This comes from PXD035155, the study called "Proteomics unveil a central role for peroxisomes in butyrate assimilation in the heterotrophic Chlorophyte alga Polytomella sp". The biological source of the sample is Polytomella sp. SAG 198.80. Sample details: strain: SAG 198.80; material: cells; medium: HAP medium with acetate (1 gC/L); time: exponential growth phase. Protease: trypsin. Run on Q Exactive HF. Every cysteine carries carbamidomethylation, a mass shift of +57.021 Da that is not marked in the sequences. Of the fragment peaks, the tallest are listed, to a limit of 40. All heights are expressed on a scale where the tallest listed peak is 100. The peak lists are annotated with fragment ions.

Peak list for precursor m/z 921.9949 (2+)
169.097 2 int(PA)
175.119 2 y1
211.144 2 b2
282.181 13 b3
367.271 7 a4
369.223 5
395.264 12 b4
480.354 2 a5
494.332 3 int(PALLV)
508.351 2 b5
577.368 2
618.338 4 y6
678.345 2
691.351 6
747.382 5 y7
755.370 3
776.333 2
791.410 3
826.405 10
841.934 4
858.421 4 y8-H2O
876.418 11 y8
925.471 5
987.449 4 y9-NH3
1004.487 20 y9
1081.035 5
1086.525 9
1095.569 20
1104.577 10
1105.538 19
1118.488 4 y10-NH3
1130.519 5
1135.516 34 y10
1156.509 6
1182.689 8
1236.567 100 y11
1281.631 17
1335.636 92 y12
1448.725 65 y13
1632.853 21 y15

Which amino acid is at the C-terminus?
Arginine, R.

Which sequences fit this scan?
IPALLVTMQEEMLGAAR [99%]

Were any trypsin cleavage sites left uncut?
No missed cleavages.